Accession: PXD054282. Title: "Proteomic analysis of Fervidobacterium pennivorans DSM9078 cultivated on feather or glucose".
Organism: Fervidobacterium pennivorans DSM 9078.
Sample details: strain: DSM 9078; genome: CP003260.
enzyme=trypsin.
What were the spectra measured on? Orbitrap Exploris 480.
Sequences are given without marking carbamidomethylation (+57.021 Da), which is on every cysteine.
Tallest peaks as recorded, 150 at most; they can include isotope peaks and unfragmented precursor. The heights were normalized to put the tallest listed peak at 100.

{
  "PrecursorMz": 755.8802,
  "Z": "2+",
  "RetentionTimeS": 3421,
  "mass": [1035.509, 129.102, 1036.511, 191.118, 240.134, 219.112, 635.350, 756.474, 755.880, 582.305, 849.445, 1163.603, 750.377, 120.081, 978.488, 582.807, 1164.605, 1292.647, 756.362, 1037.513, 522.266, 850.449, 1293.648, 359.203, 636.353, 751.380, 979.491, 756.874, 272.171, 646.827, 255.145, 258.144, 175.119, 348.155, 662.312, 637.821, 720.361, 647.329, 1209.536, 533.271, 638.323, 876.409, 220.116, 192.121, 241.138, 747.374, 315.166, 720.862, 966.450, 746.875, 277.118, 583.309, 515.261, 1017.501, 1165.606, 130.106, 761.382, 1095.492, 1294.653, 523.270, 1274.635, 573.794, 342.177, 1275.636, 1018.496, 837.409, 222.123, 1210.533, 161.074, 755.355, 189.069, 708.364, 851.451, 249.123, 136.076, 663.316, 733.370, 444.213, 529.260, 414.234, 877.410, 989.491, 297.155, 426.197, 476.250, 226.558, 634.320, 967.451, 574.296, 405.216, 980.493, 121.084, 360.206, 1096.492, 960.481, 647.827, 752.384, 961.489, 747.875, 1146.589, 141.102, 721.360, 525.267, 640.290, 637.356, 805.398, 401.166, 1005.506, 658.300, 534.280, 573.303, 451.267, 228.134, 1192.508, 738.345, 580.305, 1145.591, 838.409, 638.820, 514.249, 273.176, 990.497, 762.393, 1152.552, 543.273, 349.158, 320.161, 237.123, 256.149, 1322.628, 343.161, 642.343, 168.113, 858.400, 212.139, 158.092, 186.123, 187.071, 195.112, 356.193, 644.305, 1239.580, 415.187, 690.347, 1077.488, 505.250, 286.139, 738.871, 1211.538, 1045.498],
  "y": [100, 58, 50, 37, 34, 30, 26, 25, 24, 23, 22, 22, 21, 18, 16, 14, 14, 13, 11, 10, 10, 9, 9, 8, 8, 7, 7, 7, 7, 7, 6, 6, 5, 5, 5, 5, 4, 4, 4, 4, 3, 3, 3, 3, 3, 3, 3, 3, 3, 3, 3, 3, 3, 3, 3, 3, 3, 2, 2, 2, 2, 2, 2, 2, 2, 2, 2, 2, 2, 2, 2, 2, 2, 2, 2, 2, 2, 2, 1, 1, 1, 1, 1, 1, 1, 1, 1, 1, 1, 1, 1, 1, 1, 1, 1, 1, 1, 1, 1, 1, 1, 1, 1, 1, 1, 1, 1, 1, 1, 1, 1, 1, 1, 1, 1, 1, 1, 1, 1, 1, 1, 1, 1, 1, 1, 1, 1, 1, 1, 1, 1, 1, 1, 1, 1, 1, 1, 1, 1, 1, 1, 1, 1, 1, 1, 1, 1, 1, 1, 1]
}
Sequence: AFEKGEVDIYSPR
Confidence: high
Mods: none
Chemical formula: C68H103N17O22
Precursor mass error: -0.3 ppm
Cleavages seen: 12 of 12
Protein match: ABC-type dipeptide transport system, periplasmic component (Ferpe_1837, H9UEE5)
Position in protein: 264-276
Species: Fervidobacterium pennivorans
Ions assigned: 120.081 immonium F | 121.084 immonium F isotope | 136.076 immonium Y | 158.092 y1-NH3 | 175.119 y1 | 186.123 internal KG | 187.071 internal GE | 191.118 a2 | 192.121 a2 isotope | 219.112 b2 | 220.116 b2 isotope | 240.134 internal EK-H2O | 241.138 internal EK-H2O isotope | 249.123 internal FE-CO | 255.145 y2-NH3 | 256.149 y2-NH3 isotope | 258.144 internal EK | 272.171 y2 | 273.176 y2 isotope | 277.118 internal FE | 286.139 internal GEV | 297.155 internal EKG-H2O | 315.166 internal EKG | 320.161 a3 | 342.177 y3-NH3 | 348.155 b3 | 349.158 b3 isotope | 359.203 y3 | 360.206 y3 isotope | 401.166 internal GEVD | 414.234 internal KGEV | 476.250 b4 | 515.261 b5-H2O | 522.266 y4 | 523.270 y4 isotope | 533.271 b5 | 534.280 b5 isotope | 573.303 y10-H2O++ | 573.794 y10-NH3++ | 574.296 y10-NH3++ isotope | 582.305 y10++ | 582.807 y10++ isotope | 583.309 y10++ 2nd isotope | 634.320 a6 | 635.350 y5 | 636.353 y5 isotope | 637.356 y5 2nd isotope | 637.821 y11-H2O++ | 638.323 y11-H2O++ isotope | 638.820 y11-H2O++ 2nd isotope | 644.305 b6-H2O | 646.827 y11++ | 647.329 y11++ isotope | 647.827 y11++ 2nd isotope | 662.312 b6 | 663.316 b6 isotope | 720.361 y12++ | 720.862 y12++ isotope | 721.360 y12++ 2nd isotope | 746.875 parent-H2O++ | 747.374 parent-H2O++ isotope | 747.875 parent-H2O++ 2nd isotope | 750.377 y6 | 751.380 y6 isotope | 752.384 y6 2nd isotope | 755.880 parent++ | 761.382 b7 | 849.445 y7 | 850.449 y7 isotope | 851.451 y7 2nd isotope | 858.400 b8-H2O | 876.409 b8 | 877.410 b8 isotope | 960.481 y8-H2O | 961.489 y8-H2O isotope | 978.488 y8 | 979.491 y8 isotope | 980.493 y8 2nd isotope | 989.491 b9 | 990.497 b9 isotope | 1017.501 y9-H2O | 1018.496 y9-H2O isotope | 1035.509 y9 | 1036.511 y9 isotope | 1037.513 y9 2nd isotope | 1145.591 y10-H2O | 1146.589 y10-H2O isotope | 1152.552 b10 | 1163.603 y10 | 1164.605 y10 isotope | 1165.606 y10 2nd isotope | 1239.580 b11 | 1274.635 y11-H2O | 1275.636 y11-H2O isotope | 1292.647 y11 | 1293.648 y11 isotope | 1294.653 y11 2nd isotope